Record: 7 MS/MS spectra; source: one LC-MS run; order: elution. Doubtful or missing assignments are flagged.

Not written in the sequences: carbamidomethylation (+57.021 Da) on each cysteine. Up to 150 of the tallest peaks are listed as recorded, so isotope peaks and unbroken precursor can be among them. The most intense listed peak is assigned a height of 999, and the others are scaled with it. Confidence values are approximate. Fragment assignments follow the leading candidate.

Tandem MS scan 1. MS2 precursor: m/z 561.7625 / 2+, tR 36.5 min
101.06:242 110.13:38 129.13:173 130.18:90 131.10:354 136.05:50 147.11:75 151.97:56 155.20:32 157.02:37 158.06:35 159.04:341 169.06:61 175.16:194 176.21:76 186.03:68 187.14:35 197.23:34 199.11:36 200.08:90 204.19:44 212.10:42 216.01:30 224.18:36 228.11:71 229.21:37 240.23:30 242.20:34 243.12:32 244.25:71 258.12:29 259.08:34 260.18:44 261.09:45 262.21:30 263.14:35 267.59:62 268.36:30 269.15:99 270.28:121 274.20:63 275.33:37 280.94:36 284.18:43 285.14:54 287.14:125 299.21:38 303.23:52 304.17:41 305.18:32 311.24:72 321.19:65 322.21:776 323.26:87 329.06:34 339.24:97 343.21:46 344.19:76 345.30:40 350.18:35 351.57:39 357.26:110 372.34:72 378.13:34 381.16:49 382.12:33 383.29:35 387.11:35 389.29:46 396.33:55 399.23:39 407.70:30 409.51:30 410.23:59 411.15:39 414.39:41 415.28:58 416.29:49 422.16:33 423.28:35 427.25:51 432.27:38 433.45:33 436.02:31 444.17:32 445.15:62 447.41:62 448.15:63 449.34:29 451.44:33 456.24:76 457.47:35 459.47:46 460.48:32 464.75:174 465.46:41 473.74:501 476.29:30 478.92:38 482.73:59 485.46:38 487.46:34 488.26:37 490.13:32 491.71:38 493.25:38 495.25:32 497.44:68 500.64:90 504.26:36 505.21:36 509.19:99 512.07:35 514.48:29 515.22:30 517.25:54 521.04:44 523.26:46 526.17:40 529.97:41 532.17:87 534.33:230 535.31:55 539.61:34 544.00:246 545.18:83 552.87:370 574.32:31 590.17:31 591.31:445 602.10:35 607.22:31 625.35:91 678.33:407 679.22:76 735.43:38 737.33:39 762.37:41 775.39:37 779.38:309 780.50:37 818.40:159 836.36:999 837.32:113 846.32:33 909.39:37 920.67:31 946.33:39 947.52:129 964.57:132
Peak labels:
mz,ion
175.16,y1 +R
322.21,y2 +F
534.33,y4 +PD
591.31,y5 +G
678.33,y6 +S
779.38,y7 +T
836.36,y8 +G
964.57,y9 +Q
159.04,b2 +SA
287.14,b3 +Q
344.19,b4 +G
445.15,b5 +T
532.17,b6 +S
818.40,y8-H2O
947.52,y9-NH3
473.74,y9-H2O^2+
269.15,b3-H2O
427.25,b5-H2O
515.22,b6-NH3
131.10,a2
552.87,p-H2O^2+
535.31,y4 13C
679.22,y6 13C
780.50,y7 13C
837.32,y8 13C
Possible sequences:
1) SAQGTSGPDFR (confident, 99%)

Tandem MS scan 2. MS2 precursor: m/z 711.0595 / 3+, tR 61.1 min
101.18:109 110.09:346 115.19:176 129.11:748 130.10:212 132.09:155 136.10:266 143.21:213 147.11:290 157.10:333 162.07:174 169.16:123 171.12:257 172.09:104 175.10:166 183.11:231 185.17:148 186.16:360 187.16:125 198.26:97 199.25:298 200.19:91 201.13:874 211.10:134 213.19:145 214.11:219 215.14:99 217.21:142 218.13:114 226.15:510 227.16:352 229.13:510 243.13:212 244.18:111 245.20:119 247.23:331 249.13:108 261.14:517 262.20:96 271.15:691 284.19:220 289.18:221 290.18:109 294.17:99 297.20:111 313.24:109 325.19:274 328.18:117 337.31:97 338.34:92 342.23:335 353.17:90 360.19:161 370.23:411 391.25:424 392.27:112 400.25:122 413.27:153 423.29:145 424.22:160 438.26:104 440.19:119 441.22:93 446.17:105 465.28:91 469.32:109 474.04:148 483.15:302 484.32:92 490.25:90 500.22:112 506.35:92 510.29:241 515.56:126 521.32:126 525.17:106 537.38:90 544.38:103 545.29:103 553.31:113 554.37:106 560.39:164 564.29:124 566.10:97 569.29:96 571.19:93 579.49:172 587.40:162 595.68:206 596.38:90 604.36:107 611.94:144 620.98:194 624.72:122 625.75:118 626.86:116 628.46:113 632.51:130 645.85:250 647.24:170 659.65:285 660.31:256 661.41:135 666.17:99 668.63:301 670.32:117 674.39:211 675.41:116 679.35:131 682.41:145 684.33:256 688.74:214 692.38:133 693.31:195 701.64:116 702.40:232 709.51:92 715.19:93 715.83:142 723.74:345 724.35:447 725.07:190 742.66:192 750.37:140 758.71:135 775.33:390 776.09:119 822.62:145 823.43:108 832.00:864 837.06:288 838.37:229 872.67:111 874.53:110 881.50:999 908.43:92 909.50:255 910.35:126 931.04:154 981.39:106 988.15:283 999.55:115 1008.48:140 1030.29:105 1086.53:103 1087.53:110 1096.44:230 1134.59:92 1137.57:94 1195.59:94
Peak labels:
mz,ion
147.11,y1 +K
423.29,y3 +YL
510.29,y4 +S
647.24,y5 +H
874.53,y8 +AGV
1134.59,y10 +PY
645.85,y11^2+ +R
674.39,y12^2+ +G
725.07,y13^2+ +T
775.33,y14^2+ +T
832.00,y15^2+ +L
881.50,y16^2+ +V
931.04,y17^2+ +V
988.15,y18^2+ +N
157.10,b2 +GV
271.15,b3 +N
370.23,b4 +V
469.32,b5 +V
129.11,a2 or y1-H2O
243.13,a3 or y2-NH3
110.09,imm. H
136.10,imm. Y
Possible sequences:
1) GVNVVLTTGRPYAGVHSYLK (confident, 99%)

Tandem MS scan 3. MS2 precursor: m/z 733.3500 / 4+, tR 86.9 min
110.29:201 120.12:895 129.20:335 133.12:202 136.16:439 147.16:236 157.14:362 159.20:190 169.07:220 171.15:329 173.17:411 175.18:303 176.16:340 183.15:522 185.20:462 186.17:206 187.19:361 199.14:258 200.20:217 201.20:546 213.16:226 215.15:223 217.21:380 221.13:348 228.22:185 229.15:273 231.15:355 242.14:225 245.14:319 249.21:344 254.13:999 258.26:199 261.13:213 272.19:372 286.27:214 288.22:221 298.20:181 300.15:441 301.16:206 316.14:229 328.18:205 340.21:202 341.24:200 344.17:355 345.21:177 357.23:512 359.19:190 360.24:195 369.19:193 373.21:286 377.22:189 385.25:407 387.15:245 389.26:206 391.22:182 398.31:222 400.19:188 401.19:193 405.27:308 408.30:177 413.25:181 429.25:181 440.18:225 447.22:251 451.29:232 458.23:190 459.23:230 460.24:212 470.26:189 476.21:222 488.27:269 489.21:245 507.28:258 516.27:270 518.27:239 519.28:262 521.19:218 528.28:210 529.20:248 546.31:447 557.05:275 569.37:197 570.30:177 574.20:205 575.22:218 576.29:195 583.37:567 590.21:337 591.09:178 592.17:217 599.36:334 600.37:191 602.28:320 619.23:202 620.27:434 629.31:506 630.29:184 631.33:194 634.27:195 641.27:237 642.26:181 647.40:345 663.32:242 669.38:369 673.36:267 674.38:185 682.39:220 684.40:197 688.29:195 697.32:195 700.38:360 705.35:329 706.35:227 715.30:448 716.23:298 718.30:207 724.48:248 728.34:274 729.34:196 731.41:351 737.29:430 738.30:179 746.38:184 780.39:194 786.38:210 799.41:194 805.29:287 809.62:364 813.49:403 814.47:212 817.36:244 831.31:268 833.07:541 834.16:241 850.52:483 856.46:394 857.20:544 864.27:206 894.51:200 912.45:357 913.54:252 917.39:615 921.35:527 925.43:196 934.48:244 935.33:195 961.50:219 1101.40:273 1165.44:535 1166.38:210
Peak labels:
mz,ion
147.16,y1 +K
405.27,y3 +EE
519.28,y4 +N
590.21,y5 +A
737.29,y6 +M[Oxidation]
850.52,y7 +I
921.35,y8 +A
1165.44,y10 +PF
201.20,b2 +VT
272.19,b3 +A
385.25,b4 +I
569.37,b6 +PS
684.40,b7 +D
831.31,b8 +F
173.17,a2
120.12,imm. F
738.30,y6 13C
1166.38,y10 13C
Possible sequences:
1) VTAIPSDFVTVASTESCPFAIM[Oxidation]ANEEK (confident, 99%)

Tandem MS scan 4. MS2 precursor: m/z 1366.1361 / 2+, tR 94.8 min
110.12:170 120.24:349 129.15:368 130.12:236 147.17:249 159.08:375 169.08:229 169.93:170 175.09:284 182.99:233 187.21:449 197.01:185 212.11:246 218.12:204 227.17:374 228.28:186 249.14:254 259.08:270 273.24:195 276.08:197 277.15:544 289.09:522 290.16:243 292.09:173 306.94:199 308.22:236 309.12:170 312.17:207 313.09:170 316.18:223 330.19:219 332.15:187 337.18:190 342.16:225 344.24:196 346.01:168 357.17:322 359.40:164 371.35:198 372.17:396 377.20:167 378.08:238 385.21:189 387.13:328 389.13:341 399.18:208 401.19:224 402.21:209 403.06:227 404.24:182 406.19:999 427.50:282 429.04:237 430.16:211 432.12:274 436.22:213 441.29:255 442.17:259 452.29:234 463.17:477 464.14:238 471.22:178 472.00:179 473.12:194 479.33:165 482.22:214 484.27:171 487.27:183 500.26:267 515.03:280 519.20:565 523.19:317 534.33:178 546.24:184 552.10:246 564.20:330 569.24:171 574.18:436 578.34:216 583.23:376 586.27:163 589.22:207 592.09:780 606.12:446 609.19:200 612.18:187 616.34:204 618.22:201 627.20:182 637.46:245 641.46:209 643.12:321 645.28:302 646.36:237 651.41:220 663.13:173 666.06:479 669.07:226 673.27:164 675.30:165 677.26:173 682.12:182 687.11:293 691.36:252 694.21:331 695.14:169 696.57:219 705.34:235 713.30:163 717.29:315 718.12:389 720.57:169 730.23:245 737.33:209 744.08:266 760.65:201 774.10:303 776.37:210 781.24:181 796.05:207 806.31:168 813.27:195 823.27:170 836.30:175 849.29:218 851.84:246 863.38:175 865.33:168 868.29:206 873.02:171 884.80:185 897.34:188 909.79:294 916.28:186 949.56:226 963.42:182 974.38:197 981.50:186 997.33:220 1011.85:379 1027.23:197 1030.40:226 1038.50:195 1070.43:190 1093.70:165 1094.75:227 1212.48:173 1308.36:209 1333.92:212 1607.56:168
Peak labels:
mz,ion
147.17,y1 +K
218.12,y2 +A
289.09,y3 +A
436.22,y4 +M[Oxidation]
583.23,y5 +F
730.23,y6 +M[Oxidation]
974.38,y8 +ED
1070.43,y19^2+
187.21,b2 +SV
463.17,b4 +FE
592.09,b5 +E
705.34,b6 +L
849.29,b8 +SG
129.15,y1-H2O
169.08,b2-H2O
316.18,b3-H2O
574.18,b5-H2O
159.08,a2
564.20,a5
677.26,a6
110.12,imm. H
Possible sequences:
1) SVFEELSGFPEHTILAEDM[Oxidation]FM[Oxidation]AAK (confident, 99%)

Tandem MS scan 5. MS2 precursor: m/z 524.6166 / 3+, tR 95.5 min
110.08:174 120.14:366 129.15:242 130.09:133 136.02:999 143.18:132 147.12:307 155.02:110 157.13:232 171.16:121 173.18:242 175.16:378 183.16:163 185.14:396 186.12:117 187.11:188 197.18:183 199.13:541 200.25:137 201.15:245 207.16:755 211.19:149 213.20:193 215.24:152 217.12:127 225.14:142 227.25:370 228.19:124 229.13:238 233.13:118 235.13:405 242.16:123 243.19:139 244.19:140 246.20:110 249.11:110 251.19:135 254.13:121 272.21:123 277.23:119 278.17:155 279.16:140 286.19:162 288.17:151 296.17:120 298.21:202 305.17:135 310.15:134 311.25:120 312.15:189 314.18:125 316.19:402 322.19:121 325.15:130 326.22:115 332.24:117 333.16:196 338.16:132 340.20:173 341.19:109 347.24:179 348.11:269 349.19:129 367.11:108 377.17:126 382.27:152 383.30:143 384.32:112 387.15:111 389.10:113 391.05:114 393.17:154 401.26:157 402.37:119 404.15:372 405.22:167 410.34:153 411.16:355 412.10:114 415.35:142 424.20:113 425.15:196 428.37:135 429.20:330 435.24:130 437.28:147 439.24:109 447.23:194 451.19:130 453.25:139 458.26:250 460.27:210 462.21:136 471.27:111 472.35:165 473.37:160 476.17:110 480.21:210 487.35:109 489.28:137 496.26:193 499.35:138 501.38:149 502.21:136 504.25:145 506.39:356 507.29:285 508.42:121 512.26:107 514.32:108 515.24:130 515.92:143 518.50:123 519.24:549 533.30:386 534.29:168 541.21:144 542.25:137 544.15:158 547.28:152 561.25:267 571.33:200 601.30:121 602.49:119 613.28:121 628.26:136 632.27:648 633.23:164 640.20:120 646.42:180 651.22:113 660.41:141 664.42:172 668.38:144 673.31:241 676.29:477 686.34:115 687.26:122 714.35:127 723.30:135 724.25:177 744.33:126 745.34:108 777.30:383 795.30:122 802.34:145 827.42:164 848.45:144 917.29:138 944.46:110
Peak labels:
mz,ion
147.12,y1 +K
246.20,y2 +V
347.24,y3 +T
460.27,y4 +L
561.25,y5 +T
676.29,y6 +D
777.30,y7 +T
848.45,y8 +A
235.13,b2 +AY
348.11,b3 +L
447.23,b4 +V
724.25,b6 +YN
795.30,b7 +A
506.39,b9^2+ +TD
429.20,b4-H2O
207.16,a2
389.10,y7^2+ or b7-H2O^2+
613.28,b11^2+ or y11^2+
136.02,imm. Y
Possible sequences:
1) AYLVYNATDTLTVK (confident, 99%)

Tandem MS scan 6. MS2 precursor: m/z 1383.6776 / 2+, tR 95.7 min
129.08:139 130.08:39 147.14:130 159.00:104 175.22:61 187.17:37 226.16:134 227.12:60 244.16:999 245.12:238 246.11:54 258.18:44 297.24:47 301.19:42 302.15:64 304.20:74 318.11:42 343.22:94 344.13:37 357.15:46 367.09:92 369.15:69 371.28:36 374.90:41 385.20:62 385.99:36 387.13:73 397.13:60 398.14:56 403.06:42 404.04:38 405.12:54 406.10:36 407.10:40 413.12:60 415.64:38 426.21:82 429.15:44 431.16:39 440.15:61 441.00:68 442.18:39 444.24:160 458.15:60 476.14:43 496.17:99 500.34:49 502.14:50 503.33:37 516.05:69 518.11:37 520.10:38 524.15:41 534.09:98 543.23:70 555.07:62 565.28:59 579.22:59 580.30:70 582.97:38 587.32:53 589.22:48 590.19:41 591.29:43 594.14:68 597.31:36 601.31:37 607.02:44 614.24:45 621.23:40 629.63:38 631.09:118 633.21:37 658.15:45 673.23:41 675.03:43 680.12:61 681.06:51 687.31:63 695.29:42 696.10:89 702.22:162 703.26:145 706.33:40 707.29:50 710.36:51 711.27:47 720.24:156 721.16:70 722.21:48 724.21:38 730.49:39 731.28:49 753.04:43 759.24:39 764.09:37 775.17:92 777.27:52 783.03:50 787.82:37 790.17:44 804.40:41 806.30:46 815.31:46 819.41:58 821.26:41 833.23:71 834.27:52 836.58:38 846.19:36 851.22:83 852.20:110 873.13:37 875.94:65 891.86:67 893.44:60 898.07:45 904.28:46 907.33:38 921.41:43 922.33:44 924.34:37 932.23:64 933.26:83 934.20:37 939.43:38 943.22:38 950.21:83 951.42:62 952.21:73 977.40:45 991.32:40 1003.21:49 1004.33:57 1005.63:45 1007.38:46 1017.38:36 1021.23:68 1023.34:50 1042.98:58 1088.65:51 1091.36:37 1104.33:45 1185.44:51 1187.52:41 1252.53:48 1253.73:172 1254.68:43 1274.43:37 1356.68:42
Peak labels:
mz,ion
147.14,y1 +K
244.16,y2 +P
343.22,y3 +V
444.24,y4 +T
403.06,b4
534.09,b5 +M
720.24,b7 +DA
851.22,b8 +M
950.21,b9 +V
129.08,y1-H2O
226.16,y2-H2O
426.21,y4-H2O
385.20,b4-H2O
631.09,b6-H2O
702.22,b7-H2O
833.23,b8-H2O
318.11,a3
621.23,a6
922.33,a9
159.00,imm. W
721.16,b7 13C
Possible sequences:
1) EDTGMDAMVALSGVHPDTPLWVTVPK (confident, 99%)

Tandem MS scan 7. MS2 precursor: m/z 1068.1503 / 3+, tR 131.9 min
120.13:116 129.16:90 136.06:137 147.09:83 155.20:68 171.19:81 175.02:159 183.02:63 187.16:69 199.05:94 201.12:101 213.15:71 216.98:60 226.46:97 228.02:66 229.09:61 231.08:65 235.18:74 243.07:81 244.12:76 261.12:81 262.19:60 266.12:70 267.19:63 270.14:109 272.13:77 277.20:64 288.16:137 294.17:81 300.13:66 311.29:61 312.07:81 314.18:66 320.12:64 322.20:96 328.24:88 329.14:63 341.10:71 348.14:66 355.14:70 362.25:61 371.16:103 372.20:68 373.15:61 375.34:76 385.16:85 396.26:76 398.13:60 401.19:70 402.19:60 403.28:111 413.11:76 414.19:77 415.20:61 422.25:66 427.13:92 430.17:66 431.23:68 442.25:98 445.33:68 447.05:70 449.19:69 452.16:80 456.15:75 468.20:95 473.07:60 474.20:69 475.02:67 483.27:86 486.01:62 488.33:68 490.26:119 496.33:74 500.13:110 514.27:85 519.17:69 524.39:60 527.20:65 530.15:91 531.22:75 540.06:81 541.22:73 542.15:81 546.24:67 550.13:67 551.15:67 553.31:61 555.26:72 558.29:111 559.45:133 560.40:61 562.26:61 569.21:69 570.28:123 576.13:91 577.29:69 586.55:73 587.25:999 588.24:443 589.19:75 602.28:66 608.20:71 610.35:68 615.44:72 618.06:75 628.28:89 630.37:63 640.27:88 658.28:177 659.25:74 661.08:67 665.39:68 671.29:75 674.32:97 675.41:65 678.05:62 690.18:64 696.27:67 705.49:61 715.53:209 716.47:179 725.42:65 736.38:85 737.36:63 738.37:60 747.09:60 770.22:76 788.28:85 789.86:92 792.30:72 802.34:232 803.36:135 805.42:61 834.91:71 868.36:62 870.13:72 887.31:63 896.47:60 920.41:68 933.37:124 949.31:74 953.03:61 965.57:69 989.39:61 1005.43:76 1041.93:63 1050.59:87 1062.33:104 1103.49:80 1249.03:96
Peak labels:
mz,ion
175.02,y1 +R
322.20,y2 +F
490.26,y4 +PA
587.25,y5 +P
294.17,y5^2+
802.34,y8 +SGA
933.37,y9 +M
216.98,b2 +ES
199.05,b2-H2O
312.07,b3-H2O
427.13,b4-NH3
542.15,b5-NH3
640.27,b6-H2O or y6-H2O
658.28,y6 or b6
788.28,b7-NH3 or y15-H2O^2+
120.13,imm. F
588.24,y5 13C
803.36,y8 13C
Possible sequences:
1) ESLNDVM[Oxidation]AELGM[Oxidation]TEGFDVGLEMSGAPPAFR (tentative, 60%)
2) ESLNDVM[Oxidation]AELGMTEGFDVGLEM[Oxidation]SGAPPAFR (doubtful, 30%)

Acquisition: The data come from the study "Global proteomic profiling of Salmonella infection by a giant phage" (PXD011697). organism=Salmonella phage SPN3US. Experimental condition: material: cells; medium: M9CA medium with glucose. Digestion: trypsin. For these measurements the instrument was Orbitrap Fusion Lumos. Expect fragment mass errors of up to 0.5 m/z.